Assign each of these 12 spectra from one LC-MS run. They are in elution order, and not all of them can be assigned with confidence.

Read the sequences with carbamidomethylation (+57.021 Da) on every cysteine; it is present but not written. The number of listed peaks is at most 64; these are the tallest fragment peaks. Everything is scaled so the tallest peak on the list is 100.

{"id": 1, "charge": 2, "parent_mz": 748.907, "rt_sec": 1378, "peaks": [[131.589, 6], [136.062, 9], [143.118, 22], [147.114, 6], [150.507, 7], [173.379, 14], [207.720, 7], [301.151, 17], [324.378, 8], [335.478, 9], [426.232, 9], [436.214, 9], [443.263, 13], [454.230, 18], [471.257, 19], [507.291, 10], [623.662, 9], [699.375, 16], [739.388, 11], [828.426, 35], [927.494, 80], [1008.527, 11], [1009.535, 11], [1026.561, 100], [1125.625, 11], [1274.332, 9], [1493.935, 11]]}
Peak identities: [(147.114, "y1"), (699.375, "y6"), (828.426, "y7"), (927.494, "y8"), (1026.561, "y9"), (1125.625, "y10"), (471.257, "b5"), (1009.535, "y9-NH3"), (454.230, "b5-NH3"), (143.118, "a2"), (443.263, "a5"), (301.151, "internal SNV")]
Candidate sequences:
#1 GISNVVVETNHTVK - 90%
Mods: none

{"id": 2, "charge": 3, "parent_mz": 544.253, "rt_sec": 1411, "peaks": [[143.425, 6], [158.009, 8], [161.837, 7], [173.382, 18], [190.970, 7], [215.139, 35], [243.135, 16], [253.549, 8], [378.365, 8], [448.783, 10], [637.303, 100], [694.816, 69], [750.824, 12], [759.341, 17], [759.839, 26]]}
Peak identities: [(637.303, "y10²⁺"), (694.816, "y11²⁺"), (759.341, "y12²⁺"), (243.135, "b2"), (750.824, "y12-NH3²⁺"), (215.139, "a2"), (759.839, "y12²⁺ iso1")]
Candidate sequences:
#1 LEDPEEDEKIEER - 90%
Mods: none

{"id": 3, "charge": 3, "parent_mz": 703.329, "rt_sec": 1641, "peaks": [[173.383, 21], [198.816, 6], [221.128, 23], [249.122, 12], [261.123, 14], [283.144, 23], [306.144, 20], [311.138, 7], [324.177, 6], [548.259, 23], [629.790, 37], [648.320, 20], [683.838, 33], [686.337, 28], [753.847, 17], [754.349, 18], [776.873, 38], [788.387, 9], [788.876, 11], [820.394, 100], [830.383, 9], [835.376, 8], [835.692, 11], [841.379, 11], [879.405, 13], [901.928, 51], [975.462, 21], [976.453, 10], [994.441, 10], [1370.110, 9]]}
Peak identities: [(648.320, "y12²⁺"), (683.838, "y13²⁺"), (776.873, "y14²⁺"), (820.394, "y15²⁺"), (901.928, "y16²⁺"), (975.462, "y17²⁺"), (306.144, "b3"), (283.144, "internal FY-CO"), (311.138, "internal FY")]
Candidate sequences:
#1 SAFYSWASNM[+15.9949]EAKNASVTK - 90%
Mods: oxidation on M10

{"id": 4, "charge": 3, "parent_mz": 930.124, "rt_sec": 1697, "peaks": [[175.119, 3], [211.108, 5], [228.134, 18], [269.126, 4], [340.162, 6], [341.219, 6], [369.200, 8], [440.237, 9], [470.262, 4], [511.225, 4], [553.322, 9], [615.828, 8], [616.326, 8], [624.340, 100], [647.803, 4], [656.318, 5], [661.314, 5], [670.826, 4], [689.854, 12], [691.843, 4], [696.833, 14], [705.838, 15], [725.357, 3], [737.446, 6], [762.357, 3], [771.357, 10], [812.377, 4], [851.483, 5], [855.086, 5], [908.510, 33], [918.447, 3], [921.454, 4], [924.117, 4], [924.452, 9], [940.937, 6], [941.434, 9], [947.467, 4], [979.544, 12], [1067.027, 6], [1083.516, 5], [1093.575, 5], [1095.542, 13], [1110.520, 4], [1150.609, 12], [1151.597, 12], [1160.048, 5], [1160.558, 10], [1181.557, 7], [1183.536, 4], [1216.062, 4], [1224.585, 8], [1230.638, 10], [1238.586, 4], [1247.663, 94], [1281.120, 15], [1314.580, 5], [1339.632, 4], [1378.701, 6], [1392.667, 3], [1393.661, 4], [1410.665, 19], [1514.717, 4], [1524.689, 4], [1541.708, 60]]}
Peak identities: [(175.119, "y1"), (369.200, "y3"), (440.237, "y4"), (553.322, "y5"), (737.446, "y7"), (851.483, "y8"), (908.510, "y9"), (979.544, "y10"), (1093.575, "y11"), (1150.609, "y12"), (1247.663, "y13"), (624.340, "y13²⁺"), (1378.701, "y14"), (689.854, "y14²⁺"), (921.454, "y19²⁺"), (1067.027, "y22²⁺"), (1095.542, "y23²⁺"), (1160.048, "y24²⁺"), (1224.585, "y25²⁺"), (1281.120, "y26²⁺"), (228.134, "b2"), (341.219, "b3"), (470.262, "b4"), (656.318, "b6"), (947.467, "b9"), (1110.520, "b10"), (1181.557, "b11"), (1238.586, "b12"), (1339.632, "b13"), (1410.665, "b14"), (705.838, "b14²⁺"), (1541.708, "b15"), (771.357, "b15²⁺"), (940.937, "b19²⁺"), (1230.638, "y13-NH3"), (615.828, "y13-NH3²⁺"), (1216.062, "y25-NH3²⁺"), (211.108, "b2-NH3"), (661.314, "b13-H2O²⁺"), (1392.667, "b14-H2O"), (696.833, "b14-H2O²⁺"), (1524.689, "b15-NH3"), (762.357, "b15-H2O²⁺"), (924.117, "precursor-H2O³⁺"), (924.452, "precursor-NH3³⁺"), (269.126, "internal PGN"), (340.162, "internal PGNA"), (511.225, "internal PGNAGN"), (616.326, "y13-NH3²⁺ iso1"), (941.434, "b19²⁺ iso1"), (1160.558, "y24²⁺ iso1"), (1393.661, "b14-H2O iso1")]
Candidate sequences:
#1 VQLEEGPGHYAGTAMPGNAGNIALAGHR - 99%
Mods: none

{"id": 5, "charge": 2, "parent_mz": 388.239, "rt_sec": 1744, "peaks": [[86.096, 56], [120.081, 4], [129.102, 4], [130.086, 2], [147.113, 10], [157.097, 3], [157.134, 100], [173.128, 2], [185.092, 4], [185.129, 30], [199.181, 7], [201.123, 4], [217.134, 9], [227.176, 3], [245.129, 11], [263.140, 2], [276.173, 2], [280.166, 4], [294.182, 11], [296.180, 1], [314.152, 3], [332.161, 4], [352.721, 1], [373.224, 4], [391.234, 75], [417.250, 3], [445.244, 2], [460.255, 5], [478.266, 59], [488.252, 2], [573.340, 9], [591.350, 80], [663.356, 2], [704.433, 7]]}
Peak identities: [(147.113, "y1"), (294.182, "y2"), (391.234, "y3"), (478.266, "y4"), (591.350, "y5"), (296.180, "y5²⁺"), (704.433, "y6"), (352.721, "y6²⁺"), (185.129, "b2"), (129.102, "y1-H2O"), (130.086, "y1-NH3"), (276.173, "y2-H2O"), (373.224, "y3-H2O"), (460.255, "y4-H2O"), (573.340, "y5-H2O"), (157.134, "a2"), (157.097, "internal SP-CO"), (173.128, "internal IS-CO"), (185.092, "internal SP"), (199.181, "internal LI-CO"), (201.123, "internal IS"), (217.134, "internal PF-CO"), (227.176, "internal LI"), (245.129, "internal PF"), (314.152, "internal SPF-H2O"), (332.161, "internal SPF"), (445.244, "internal ISPF"), (86.096, "immonium L/I"), (120.081, "immonium F")]
Candidate sequences:
#1 ALISPFK - 99%
Mods: none

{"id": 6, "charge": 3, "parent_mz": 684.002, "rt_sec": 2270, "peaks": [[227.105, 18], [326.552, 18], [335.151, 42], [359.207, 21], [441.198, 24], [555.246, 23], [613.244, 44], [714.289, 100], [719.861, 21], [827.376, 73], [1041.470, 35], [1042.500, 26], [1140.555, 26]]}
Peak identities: [(335.151, "y2"), (613.244, "y4"), (714.289, "y5"), (827.376, "y6"), (1041.470, "y8"), (227.105, "internal PE"), (441.198, "internal PEVD")]
Candidate sequences:
#1 SAINALNPEVDVLTYDCR - 90%
Mods: only the fixed ones

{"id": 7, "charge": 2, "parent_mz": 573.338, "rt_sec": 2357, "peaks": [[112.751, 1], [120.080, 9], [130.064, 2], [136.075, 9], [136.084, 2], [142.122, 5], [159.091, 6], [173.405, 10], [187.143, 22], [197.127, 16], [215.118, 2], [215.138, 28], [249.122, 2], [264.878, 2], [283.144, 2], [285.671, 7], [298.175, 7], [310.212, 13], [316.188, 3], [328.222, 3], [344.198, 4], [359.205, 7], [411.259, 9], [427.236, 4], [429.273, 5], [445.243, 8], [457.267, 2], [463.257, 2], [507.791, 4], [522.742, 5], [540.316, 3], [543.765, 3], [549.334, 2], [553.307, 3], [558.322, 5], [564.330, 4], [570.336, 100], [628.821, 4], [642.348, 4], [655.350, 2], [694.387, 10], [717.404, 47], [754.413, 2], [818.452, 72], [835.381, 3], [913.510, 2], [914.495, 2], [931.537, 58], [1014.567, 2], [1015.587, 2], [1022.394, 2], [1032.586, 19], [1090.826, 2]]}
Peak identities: [(570.336, "y5"), (285.671, "y5²⁺"), (717.404, "y6"), (359.205, "y6²⁺"), (818.452, "y7"), (931.537, "y8"), (1032.586, "y9"), (215.138, "b2"), (328.222, "b3"), (429.273, "b4"), (553.307, "y5-NH3"), (457.267, "y8-H2O²⁺"), (1014.567, "y9-H2O"), (507.791, "y9-H2O²⁺"), (197.127, "b2-H2O"), (310.212, "b3-H2O"), (411.259, "b4-H2O"), (558.322, "b5-H2O"), (187.143, "a2"), (564.330, "precursor-H2O²⁺"), (249.122, "internal TF"), (298.175, "internal TLT-H2O"), (316.188, "internal TLT"), (463.257, "internal TLTF"), (120.080, "immonium F")]
Candidate sequences:
#1 ITLTFPALNR - 99%
Mods: none

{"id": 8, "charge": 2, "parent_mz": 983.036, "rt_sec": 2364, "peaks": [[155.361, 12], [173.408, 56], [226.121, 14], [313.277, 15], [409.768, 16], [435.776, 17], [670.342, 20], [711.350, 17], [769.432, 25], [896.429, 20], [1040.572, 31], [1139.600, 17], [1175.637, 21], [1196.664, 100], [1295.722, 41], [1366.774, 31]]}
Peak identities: [(1040.572, "y10"), (1196.664, "y12"), (1295.722, "y13"), (1366.774, "y14"), (670.342, "b7"), (226.121, "internal GAP")]
Candidate sequences:
#1 LGDELAAVGVDEVVVVGAPR - 60%
#2 something else - 40%

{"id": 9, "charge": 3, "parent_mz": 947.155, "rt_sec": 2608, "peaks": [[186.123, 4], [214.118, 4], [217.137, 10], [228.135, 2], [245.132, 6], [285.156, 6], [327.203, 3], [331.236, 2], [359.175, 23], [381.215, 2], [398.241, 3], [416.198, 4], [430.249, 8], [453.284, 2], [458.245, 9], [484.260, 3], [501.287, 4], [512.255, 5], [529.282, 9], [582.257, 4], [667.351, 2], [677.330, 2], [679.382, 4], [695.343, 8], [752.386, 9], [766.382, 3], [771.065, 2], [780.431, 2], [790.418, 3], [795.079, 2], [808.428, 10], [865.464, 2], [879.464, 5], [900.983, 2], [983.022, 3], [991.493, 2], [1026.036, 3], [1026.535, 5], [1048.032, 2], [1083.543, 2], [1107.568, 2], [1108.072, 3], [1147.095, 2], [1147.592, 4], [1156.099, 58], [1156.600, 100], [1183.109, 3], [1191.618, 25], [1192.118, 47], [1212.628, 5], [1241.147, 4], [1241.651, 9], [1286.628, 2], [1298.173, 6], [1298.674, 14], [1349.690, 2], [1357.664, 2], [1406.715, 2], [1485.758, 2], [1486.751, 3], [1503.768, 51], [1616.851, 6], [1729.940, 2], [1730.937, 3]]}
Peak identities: [(331.236, "y3"), (679.382, "y6"), (1212.628, "y11"), (1349.690, "y12"), (1406.715, "y13"), (1503.768, "y14"), (752.386, "y14²⁺"), (1616.851, "y15"), (1729.940, "y16"), (865.464, "y16²⁺"), (900.983, "y17²⁺"), (1026.036, "y19²⁺"), (1107.568, "y20²⁺"), (1156.099, "y21²⁺"), (1191.618, "y22²⁺"), (1241.147, "y23²⁺"), (1298.173, "y24²⁺"), (245.132, "b2"), (359.175, "b3"), (458.245, "b4"), (529.282, "b5"), (695.343, "y13-NH3²⁺"), (1485.758, "y14-H2O"), (1486.751, "y14-NH3"), (1147.095, "y21-H2O²⁺"), (1147.592, "y21-NH3²⁺"), (1183.109, "y22-NH3²⁺"), (512.255, "b5-NH3"), (217.137, "a2"), (430.249, "a4"), (501.287, "a5"), (186.123, "internal NV-CO"), (214.118, "internal NV"), (228.135, "internal LN"), (285.156, "internal NVA"), (327.203, "internal LNV"), (398.241, "internal LNVA"), (582.257, "internal PYSYA"), (1026.535, "y19²⁺ iso1"), (1108.072, "y20²⁺ iso1"), (1156.600, "y21²⁺ iso1"), (1192.118, "y22²⁺ iso1"), (1241.651, "y23²⁺ iso1"), (1298.674, "y24²⁺ iso1"), (1730.937, "y16 iso1")]
Candidate sequences:
#1 MLNVAPYSYALLPGHGTFLDNYALAK - 99%
Mods: none

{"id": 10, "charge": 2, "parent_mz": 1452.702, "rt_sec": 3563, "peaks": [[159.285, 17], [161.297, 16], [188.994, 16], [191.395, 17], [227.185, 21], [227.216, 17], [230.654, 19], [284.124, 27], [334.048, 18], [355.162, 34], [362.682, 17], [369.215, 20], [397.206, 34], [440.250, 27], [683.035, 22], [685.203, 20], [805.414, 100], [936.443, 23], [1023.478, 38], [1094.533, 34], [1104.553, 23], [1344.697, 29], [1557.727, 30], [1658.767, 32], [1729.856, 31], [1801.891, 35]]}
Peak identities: [(805.414, "y7"), (936.443, "y8"), (1023.478, "y9"), (1094.533, "y10"), (1557.727, "y15"), (1658.767, "y16"), (355.162, "b4"), (1104.553, "b11"), (284.124, "internal PAD"), (397.206, "internal PADI")]
Candidate sequences:
#1 APADITIGTTYAATGAYATASMPEFDGLK - 90%
Mods: none

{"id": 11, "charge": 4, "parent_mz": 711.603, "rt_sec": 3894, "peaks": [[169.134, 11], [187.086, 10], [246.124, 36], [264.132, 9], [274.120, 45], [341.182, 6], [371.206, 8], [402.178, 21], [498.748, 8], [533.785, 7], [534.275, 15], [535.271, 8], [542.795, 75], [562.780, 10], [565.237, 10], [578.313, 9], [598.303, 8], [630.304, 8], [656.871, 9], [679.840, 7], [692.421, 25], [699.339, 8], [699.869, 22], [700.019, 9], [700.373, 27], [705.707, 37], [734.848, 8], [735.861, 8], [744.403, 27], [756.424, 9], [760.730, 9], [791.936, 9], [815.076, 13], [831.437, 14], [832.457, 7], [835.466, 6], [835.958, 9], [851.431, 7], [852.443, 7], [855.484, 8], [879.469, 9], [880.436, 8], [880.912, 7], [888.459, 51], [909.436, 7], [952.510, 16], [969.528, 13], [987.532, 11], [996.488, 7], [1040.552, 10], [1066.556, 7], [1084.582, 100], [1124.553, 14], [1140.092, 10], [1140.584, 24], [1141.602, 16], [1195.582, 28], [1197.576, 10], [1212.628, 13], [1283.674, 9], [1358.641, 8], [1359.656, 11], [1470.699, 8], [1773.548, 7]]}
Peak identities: [(371.206, "y3"), (534.275, "y4"), (744.403, "y6"), (831.437, "y7"), (888.459, "y8"), (987.532, "y9"), (1084.582, "y10"), (542.795, "y10²⁺"), (578.313, "y11²⁺"), (1212.628, "y12"), (1283.674, "y13"), (1140.092, "y23²⁺"), (274.120, "b2"), (402.178, "b3"), (565.237, "b4"), (699.339, "b13²⁺"), (969.528, "y9-H2O"), (1066.556, "y10-H2O"), (533.785, "y10-H2O²⁺"), (598.303, "y12-NH3²⁺"), (246.124, "a2"), (341.182, "internal PVGS"), (1140.584, "y23²⁺ iso1")]
Candidate sequences:
#1 SWQYPAVGHTVNGYAGAPVGSPIYHSK - 99%
Mods: none

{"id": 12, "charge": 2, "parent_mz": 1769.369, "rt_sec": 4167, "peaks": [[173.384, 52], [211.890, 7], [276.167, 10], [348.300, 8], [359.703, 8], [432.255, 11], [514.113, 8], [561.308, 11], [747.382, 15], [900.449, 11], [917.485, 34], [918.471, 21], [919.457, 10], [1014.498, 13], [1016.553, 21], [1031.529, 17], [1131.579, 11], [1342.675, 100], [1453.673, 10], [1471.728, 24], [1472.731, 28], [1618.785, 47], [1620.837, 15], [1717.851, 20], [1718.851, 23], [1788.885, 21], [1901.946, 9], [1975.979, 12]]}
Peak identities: [(276.167, "y2"), (432.255, "y4"), (747.382, "y6"), (917.485, "y8"), (1016.553, "y9"), (1131.579, "y10"), (1342.675, "y12"), (1471.728, "y13"), (1618.785, "y14"), (1717.851, "y15"), (1788.885, "y16"), (900.449, "y8-NH3"), (1031.529, "b9-H2O"), (1901.946, "b17-H2O"), (1472.731, "y13 iso1"), (1718.851, "y15 iso1")]
Candidate sequences:
#1 LFNMVETTILDGTQWAVFEPNDVGLWEGVTR - 90%
Mods: none

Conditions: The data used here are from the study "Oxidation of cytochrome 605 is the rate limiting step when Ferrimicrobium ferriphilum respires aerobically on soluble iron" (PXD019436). Species sampled: Ferrimicrobium acidiphilum DSM 19497. The study asks which respiratory proteins let the acidophilic actinobacterium Ferrimicrobium acidiphilum oxidise extracellular ferrous iron, combining in situ absorbance kinetics on intact cells with genomic and proteomic analysis. For the proteome, a single cell pellet was digested and fractionated offline into 12 fractions, each analysed by LC-MS/MS. Conditions of this sample: strain: DSM 19497; material: cells. The protein sample was treated with trypsin for digestion. Tandem mass spectra were obtained on Orbitrap Fusion by means of HCD fragmentation.